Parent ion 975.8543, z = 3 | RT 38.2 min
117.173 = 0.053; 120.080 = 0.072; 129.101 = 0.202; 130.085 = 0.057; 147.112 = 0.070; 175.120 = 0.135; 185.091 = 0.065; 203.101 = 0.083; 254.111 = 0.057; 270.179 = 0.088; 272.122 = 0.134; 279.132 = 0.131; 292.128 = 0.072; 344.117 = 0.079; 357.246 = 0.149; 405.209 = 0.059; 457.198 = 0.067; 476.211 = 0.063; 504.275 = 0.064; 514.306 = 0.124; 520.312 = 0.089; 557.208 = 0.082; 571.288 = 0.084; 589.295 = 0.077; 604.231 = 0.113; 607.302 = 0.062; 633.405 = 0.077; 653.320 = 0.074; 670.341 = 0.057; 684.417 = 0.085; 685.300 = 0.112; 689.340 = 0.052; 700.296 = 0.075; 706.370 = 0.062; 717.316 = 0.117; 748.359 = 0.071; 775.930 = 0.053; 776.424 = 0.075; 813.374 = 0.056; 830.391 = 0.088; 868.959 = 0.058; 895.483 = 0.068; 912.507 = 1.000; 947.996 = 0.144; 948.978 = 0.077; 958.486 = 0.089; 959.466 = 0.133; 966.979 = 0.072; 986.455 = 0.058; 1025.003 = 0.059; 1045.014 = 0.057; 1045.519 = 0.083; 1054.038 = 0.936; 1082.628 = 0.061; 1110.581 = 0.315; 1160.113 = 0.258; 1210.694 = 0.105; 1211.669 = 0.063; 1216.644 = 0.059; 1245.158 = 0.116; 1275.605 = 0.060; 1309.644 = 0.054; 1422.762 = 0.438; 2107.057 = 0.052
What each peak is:
  175.120 y1 +R
  514.306 y5
  684.417 y7 +AV
  1082.628 y11
  1210.694 y12 +Q
  1422.762 y14 +PD
  775.930 y15^2 +K
  868.959 y17^2 +GE
  947.996 y19^2 +SA
  2107.057 y21 +PD
  1054.038 y21^2
  1110.581 y22^2 +I
  1160.113 y23^2 +V
  1216.644 y24^2 +I
  1245.158 y25^2 +G
  203.101 b2 +TT
  607.302 b6
  706.370 b7 +V
  895.483 y18-H2O^2
  1045.014 y21-H2O^2
  1045.519 y21-NH3^2
  185.091 b2-H2O
  272.122 b3-H2O
  476.211 b5-H2O
  589.295 b6-H2O
  270.179 internal GIV
  292.128 internal SFG
  405.209 internal SFGI
  120.080 immonium F
Candidates:
- TTSFGIVIPDSAGEKPDQGEVIAVGPGKR - 99%
Molecular formula: C128H209N35O43
Intensity explained: 51%
Bonds covered: 15 of 28
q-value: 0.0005
Precursor neutral mass: 2924.541 Da
Peptide ends: one end was not made by the enzyme

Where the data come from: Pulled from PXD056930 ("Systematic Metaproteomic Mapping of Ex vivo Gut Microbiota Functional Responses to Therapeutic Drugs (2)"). Sample conditions: organism: human gut metagenome; material: feces (ex vivo cultured gut microbiota). The proteins underwent trypsin digestion. Fragmentation was carried out by HCD, with Orbitrap Exploris 480 as the instrument.